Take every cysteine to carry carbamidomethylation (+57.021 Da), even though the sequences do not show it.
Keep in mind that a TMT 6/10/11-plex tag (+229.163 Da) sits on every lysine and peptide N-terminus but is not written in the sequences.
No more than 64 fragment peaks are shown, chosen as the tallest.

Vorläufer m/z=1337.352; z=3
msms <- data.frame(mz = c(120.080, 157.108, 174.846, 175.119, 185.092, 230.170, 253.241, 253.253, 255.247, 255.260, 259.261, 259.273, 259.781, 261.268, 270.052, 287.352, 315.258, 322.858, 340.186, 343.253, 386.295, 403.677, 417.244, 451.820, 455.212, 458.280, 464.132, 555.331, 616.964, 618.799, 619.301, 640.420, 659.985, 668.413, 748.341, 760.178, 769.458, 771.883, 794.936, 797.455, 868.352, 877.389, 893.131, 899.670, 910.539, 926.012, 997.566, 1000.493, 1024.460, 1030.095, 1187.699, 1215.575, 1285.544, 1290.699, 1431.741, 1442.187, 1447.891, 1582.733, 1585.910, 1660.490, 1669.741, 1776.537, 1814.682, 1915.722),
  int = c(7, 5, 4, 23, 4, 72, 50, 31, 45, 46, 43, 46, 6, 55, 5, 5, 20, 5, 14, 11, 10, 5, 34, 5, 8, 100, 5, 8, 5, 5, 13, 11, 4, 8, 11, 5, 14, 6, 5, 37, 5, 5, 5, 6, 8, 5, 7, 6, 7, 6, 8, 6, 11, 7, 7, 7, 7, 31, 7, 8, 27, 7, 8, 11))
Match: LDPLEISTANLDEKTELSPSIFNFEESDLER
Est. probability: 0.99
Also possible: n/a
Modifications: only the fixed ones
Molecular formula: C171[13C]8H283N39[15N]2O62
Monoisotopic mass: 4009.0461 Da
Bonds covered: 16 of 30
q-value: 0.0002
Protein: 2-oxoglutarate dehydrogenase, mitochondrial (MGAL_10B090584, A0A8B6CYF0)
Protein positions: 127-157
Protein's organism: Mytilus galloprovincialis
Assignments: b2 at 458.280, cleaved tag at 230.170, b5 at 797.455, y3 at 417.244, y13 at 1582.733, y14 at 1669.741, y1 at 175.119, a1 at 315.258, a5 at 769.458, internal PLE at 340.186, y5 at 619.301, y6 at 748.341, b1 at 343.253, a4 at 640.420, y10 at 1285.544, b3 at 555.331, b6 at 910.539, b4 at 668.413, internal DPLE at 455.212, b7 at 997.566, imm(F) at 120.080, y8 at 1024.460, y7 at 877.389, y1-H2O at 157.108

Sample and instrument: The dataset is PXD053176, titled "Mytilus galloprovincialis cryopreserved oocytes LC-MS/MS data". Organism of origin: Mytilus galloprovincialis. Sample details: material: oocytes; multiplexed conditions: seawater control, DMSO 1.5 M, ethylene glycol 1.5 M, each cryoprotectant with flash freezing or monitored slow freezing; fraction: 5. The protease here was trypsin. Recorded on LTQ Orbitrap Elite.